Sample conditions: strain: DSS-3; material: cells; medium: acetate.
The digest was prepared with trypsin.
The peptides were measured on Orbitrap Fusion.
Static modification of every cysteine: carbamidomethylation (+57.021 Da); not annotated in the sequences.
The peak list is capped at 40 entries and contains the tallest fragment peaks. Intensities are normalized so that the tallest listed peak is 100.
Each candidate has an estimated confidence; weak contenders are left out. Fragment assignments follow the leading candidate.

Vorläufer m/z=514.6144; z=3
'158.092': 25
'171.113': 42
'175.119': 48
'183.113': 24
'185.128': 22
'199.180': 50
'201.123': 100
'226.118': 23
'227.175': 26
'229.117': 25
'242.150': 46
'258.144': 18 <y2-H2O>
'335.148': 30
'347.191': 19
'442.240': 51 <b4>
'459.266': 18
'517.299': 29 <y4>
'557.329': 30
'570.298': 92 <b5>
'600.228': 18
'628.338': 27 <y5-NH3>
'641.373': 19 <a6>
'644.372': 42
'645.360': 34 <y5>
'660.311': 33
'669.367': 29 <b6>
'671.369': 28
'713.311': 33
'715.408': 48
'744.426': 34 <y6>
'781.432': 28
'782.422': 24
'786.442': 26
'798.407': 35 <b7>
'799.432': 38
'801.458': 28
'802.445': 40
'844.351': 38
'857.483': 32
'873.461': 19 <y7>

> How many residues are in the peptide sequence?
Residues: 13.

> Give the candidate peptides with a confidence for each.
GRIDQVEVQLQEK - 99%

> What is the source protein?
Capsular polysaccharide export inner-membrane protein, BexC/CtrB/KpsE family (kpsE, Q5LUV4, Ruegeria pomeroyi), residues 241 to 253.

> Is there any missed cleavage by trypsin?
Yes, 1; the enzyme did not cut after R2.

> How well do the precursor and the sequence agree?
Theoretical m/z = 514.6142, thus error = +0.3 ppm.